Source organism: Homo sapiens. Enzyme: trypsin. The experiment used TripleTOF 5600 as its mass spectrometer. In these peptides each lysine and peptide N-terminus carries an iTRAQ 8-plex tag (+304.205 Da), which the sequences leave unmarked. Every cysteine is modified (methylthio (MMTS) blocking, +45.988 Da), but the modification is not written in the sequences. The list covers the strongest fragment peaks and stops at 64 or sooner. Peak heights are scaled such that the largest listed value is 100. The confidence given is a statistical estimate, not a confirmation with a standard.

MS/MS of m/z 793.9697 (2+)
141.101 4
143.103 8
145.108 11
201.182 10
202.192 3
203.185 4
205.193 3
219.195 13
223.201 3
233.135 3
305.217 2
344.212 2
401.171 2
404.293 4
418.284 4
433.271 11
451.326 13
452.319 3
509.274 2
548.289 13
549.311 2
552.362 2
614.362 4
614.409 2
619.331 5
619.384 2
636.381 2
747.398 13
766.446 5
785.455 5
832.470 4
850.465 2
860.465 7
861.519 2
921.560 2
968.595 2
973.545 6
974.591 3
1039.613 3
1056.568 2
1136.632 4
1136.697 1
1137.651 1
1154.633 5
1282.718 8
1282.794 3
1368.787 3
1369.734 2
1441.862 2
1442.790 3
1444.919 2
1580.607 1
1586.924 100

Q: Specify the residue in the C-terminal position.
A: K, lysine.

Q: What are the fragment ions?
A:
y1	451.326
y5	968.595
b1	433.271
b2	548.289
b3	619.331
b4	747.398
b5	860.465
b6	973.545
b7	1136.632
y7-NH3	1137.651
parent-NH3²⁺	785.455
parent	1586.924

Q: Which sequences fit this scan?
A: QDAQILYK, probability 0.99

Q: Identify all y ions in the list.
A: y1 and y5.

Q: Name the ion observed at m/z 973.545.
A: The ion observed at m/z 973.545 is b6. It represents the first 6 residues (QDAQIL), charge 1+.

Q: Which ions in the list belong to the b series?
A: b1, b2, b3, b4, b5, b6 and b7.